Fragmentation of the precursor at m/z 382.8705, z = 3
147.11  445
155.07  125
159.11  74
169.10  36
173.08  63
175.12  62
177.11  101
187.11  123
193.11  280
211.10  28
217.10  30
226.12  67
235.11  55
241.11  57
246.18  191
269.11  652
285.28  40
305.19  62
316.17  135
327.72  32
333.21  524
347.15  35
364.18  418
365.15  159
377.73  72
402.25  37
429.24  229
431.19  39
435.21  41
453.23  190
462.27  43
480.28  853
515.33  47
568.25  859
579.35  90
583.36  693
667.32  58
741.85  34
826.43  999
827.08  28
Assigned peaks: 147.11 y1 +K, 246.18 y2 +V, 333.21 y3 +S, 480.28 y4 +F, 579.35 y5 +V, 269.11 b2 +HM, 453.23 b4 +LA, 568.25 b5 +D, 667.32 b6 +V, 462.27 y4-H2O, 364.18 b3-H2O, 435.21 b4-H2O, 241.11 a2, 159.11 internal-SV-CO, 169.10 internal-SV-H2O, 187.11 internal-SV, 217.10 internal-FS-H2O, 235.11 internal-FS, 316.17 internal-MLA, 431.19 internal-MLAD
Proposed peptide: HMLADVFSVK, very strong
Modifications: none
Elemental formula: C52H83N13O14S
Calculated monoisotopic mass: 1145.5903 Da
Mass error: -0.6 ppm
Matched intensity: 61%
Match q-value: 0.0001

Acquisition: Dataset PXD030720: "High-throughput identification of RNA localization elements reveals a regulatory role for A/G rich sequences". The sample was obtained from Mus musculus. Proteolytic enzyme: trypsin. The mass spectrometer was Q Exactive HF. Multiply charged fragments may be listed at their singly charged m/z, since the data were charge-deconvoluted.